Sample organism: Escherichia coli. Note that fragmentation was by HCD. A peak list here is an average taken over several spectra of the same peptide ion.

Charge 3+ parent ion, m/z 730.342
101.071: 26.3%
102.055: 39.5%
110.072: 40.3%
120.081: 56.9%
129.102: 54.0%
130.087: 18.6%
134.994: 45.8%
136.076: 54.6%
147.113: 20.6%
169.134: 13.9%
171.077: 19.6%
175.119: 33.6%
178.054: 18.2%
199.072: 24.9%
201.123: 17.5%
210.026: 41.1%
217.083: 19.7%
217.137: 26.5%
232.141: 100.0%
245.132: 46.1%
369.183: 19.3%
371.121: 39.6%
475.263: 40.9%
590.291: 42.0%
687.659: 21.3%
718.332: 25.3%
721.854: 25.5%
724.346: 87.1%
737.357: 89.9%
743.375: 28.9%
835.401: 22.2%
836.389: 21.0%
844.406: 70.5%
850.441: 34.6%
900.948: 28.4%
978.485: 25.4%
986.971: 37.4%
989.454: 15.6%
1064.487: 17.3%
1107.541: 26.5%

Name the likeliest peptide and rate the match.
#1 ESGDISN[+0.9840]HQIEQIFDKDGR | confident

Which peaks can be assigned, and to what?
Q immonium = 101.071 | a1 = 102.055 | H immonium = 110.072 | F immonium = 120.081 | y1 = 175.119 | b2-H2O = 199.072 | IS internal = 201.123 | b2 = 217.083 | y2 = 232.141 | y6^2 = 369.183 | b4-H2O = 371.121 | y4 = 475.263 | y5 = 590.291 | parent-H2O^3 = 724.346 | y6 = 737.357 | y12^2 = 743.375 | y14-H2O^2 = 835.401 | y14^2 = 844.406 | y7 = 850.441 | y15^2 = 900.948 | y17^2 = 986.971 | y9 = 1107.541